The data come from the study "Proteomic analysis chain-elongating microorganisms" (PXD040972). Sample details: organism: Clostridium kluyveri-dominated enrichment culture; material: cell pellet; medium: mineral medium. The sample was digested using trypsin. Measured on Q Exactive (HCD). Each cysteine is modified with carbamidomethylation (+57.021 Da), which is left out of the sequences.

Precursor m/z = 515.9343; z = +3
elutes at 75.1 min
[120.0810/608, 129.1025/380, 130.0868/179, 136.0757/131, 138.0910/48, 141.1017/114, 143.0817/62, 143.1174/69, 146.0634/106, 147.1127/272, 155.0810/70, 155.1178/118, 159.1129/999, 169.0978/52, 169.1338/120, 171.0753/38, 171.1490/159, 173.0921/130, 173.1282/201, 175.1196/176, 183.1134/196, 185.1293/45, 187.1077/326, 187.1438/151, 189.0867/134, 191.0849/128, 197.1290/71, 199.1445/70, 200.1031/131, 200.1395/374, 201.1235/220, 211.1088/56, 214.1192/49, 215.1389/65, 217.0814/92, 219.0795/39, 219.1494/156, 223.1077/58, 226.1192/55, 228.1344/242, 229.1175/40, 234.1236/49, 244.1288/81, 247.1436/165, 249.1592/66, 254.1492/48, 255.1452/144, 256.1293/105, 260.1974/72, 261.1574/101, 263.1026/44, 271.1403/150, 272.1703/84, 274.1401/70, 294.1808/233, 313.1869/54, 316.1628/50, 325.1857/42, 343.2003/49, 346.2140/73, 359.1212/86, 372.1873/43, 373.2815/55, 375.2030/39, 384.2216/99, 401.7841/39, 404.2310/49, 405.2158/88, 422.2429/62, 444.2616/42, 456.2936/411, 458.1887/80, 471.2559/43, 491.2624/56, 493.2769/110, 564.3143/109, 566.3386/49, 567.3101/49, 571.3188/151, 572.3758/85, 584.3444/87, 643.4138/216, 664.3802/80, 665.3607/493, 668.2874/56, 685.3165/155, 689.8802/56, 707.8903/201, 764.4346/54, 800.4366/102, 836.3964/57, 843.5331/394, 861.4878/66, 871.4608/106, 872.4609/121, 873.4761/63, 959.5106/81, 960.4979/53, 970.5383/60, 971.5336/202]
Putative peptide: INVDENPVTAAQFK [confident, 99%]
Precursor error: -1.6 ppm
Matched intensity: 33%
Bonds covered: 9 of 13
Observed mass: 1544.781 Da
Order not shown by the fragments: I1-N2, V3-N6
What each peak is: immonium F at 120.08; y1-H2O+ at 129.10; y1-NH3+ at 130.09; y1+ at 147.11; a2+ at 200.14; b2-NH3+ at 211.11; internal TAA-H2O at 226.12; b2+ at 228.13; internal TAA at 244.13; y4++ at 247.14; internal AAQ at 271.14; y2+ at 294.18; internal VTAA at 343.20; internal DEN at 359.12; internal TAAQ at 372.19; y3-H2O+ at 404.23; y3-NH3+ at 405.22; y3+ at 422.24; internal NVDE at 458.19; y4+ at 493.28; y5+ at 564.31; y6+ at 665.36; b6-NH3+ at 668.29; b6+ at 685.32; y7+ at 764.43; y8+ at 861.49